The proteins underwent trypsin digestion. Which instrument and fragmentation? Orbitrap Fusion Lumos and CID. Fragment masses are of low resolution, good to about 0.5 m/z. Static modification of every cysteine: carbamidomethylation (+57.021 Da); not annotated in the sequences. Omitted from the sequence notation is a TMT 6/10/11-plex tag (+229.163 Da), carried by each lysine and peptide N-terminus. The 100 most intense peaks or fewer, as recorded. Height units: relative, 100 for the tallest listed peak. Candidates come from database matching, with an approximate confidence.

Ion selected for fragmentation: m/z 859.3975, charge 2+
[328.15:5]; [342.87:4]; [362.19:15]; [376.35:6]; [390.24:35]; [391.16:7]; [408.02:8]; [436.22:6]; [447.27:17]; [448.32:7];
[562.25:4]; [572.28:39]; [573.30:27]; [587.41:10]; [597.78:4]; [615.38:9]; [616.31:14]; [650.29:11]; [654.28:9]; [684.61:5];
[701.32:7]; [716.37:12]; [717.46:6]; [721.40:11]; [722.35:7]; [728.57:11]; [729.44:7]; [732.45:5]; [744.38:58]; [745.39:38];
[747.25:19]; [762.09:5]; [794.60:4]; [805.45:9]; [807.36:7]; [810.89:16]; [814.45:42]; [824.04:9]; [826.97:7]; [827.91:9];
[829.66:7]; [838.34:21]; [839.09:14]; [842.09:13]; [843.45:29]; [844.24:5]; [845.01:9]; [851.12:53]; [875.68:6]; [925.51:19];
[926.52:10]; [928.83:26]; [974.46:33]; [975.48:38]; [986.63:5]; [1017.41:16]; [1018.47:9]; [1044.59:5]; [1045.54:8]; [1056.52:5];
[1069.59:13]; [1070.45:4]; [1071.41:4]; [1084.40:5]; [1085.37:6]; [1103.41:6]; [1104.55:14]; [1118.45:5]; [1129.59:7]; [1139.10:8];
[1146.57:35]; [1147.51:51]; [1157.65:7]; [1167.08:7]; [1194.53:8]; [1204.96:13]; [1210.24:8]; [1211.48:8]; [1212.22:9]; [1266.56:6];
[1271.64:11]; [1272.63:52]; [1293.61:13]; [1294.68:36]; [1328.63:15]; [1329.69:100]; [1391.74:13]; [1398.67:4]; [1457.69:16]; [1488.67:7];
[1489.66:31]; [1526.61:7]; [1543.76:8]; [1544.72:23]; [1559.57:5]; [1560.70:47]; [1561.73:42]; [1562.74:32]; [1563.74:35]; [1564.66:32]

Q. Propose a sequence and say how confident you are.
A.
  CGPAELCEFYSR | very strong

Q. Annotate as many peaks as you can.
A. 362.19 -> a1, 390.24 -> b1, 391.16 -> b1 M+1, 447.27 -> b2, 572.28 -> y4, 587.41 -> a4, 615.38 -> b4, 701.32 -> y5, 716.37 -> a5, 744.38 -> b5, 843.45 -> y6-H2O, 974.46 -> y7, 1017.41 -> b7, 1018.47 -> b7 M+1, 1103.41 -> y8, 1146.57 -> b8, 1271.64 -> y10, 1293.61 -> b9, 1328.63 -> y11, 1543.76 -> b11

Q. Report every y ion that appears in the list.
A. y4, y5, y7, y8, y10 and y11.